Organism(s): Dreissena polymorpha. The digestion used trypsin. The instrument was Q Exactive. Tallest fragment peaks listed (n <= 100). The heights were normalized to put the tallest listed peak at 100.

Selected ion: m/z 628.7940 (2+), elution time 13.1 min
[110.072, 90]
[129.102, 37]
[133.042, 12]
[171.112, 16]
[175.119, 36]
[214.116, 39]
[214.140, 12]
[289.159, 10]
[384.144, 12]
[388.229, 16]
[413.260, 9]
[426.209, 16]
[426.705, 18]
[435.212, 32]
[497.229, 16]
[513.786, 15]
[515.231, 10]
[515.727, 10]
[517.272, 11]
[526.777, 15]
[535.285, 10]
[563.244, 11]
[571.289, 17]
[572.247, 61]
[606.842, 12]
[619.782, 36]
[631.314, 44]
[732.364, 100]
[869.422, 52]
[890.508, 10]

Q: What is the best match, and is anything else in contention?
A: LGGC[Carbamidomethyl]HTNEVNR (confidence 99%)

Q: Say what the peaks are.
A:
- 732.364: y6
- 110.072: immonium H
- 572.247: y10 2+
- 869.422: y7
- 631.314: y5
- 214.116: int(VN)
- 175.119: y1
- 619.782: precursor-H2O 2+
- 435.212: y7 2+
- 426.705: y7-NH3 2+
- 171.112: b2
- 426.209: y7-H2O 2+
- 388.229: y3
- 133.042: immonium C(cam)
- 563.244: y10-H2O 2+
- 517.272: y4
- 289.159: y2
- 515.231: y8 2+

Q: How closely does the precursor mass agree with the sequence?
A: The theoretical value, m/z 628.7937, yields a relative error of +0.5 ppm.

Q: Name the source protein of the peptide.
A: Uncharacterized protein (DPMN_147992, A0A9D4FAZ6), residues 102 to 112.